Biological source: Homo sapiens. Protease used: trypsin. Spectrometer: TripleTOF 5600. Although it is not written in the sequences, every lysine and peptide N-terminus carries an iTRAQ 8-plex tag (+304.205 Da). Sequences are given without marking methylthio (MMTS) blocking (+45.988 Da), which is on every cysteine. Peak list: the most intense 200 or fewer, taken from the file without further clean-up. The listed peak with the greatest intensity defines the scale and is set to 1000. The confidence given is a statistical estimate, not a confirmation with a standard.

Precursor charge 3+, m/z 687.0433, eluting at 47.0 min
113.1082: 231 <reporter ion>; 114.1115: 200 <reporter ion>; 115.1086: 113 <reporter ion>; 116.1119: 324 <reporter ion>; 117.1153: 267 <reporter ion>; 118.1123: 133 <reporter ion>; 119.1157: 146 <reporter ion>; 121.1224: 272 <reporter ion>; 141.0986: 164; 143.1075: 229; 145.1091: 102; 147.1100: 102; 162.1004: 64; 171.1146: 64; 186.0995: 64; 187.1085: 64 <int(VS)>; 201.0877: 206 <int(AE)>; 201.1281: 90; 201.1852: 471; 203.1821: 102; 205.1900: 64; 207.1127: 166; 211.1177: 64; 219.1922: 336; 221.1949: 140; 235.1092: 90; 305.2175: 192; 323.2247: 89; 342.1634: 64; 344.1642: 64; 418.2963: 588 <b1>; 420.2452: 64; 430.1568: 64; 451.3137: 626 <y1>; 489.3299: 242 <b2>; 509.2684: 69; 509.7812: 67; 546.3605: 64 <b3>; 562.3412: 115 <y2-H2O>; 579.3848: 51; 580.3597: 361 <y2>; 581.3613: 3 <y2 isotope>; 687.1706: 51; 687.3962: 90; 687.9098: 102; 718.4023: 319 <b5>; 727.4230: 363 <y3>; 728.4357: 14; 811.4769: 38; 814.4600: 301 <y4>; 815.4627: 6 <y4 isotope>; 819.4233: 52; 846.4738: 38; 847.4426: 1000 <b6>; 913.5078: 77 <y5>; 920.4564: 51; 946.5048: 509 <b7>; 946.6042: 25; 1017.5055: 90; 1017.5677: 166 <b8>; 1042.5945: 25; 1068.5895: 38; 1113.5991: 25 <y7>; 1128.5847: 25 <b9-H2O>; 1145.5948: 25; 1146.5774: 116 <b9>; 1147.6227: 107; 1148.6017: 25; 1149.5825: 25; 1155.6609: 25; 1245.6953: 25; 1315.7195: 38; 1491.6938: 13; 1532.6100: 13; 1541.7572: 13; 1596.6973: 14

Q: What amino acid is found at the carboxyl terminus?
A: The residue is lysine (K).

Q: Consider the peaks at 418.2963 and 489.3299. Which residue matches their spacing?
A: It works out to 71.0336, which fits alanine (A) (residue mass 71.0371).

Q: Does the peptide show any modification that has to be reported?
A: Nope.

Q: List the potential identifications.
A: IAGGDEVAEVSFEK
Confidence: confident

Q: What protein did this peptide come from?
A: Kinesin-like protein KIF13B (KIF13B, Q9NQT8), residues 848 to 861.

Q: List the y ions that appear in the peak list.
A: y1, y2, y3, y4, y5 and y7.